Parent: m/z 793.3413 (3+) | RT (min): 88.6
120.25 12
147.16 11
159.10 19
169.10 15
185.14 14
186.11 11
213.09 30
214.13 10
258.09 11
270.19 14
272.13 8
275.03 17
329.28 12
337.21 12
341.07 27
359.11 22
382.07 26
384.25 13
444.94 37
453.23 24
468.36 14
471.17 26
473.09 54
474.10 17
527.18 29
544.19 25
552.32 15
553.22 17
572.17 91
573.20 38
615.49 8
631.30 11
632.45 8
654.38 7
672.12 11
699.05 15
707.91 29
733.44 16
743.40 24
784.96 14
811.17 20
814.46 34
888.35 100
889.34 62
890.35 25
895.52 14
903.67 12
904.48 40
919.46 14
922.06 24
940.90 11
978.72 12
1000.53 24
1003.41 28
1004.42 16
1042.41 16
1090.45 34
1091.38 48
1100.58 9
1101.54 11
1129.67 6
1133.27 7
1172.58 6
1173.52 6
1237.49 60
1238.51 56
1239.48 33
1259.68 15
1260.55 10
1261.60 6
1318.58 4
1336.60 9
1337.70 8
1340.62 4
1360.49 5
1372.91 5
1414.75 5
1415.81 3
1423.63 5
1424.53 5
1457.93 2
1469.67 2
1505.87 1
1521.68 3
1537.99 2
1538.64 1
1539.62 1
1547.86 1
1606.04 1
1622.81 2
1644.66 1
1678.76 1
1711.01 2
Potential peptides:
  (pyro)-QSC(cam)NVPATNSVFSDPC(cam)YGTYK, 0.99
Chemical formula: C102H148N26O36S2 | Calculated mass: 2376.9991 Da | Share of listed intensity explained: 46% | Neutral mass: 2377.002 Da
Annotation: 147.16: y1, 341.07: b3-H2O, 359.11: b3, 444.94: y7++, 468.36: y4, 473.09: b4, 474.10: b4 isotope, 544.19: a5, 572.17: b5, 573.20: b5 isotope, 631.30: y5, 888.35: y7, 889.34: y7 isotope, 1003.41: y8, 1004.42: y8 isotope, 1042.41: b10, 1090.45: y9, 1237.49: y10, 1238.51: y10 isotope, 1318.58: y11-H2O, 1336.60: y11, 1337.70: y11 isotope, 1423.63: y12, 1424.53: y12 isotope

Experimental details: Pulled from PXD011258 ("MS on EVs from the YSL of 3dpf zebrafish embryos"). Sample species: Danio rerio. The study characterises extracellular vesicles (exosomes) in zebrafish using CD63-pHluorin as a marker. EVs from cultured zebrafish fibroblasts were profiled first. Then EVs from dissociated 3 dpf embryos expressing CD63-pHluorin in the yolk syncytial layer were enriched by GFP-trap and compared with a background pull-down from non-expressing control embryos. Sample details: material: extracellular vesicles. Digest: trypsin. Which instrument and fragmentation? LTQ Orbitrap and HCD. MS2 resolution: low (0.5 m/z tolerance).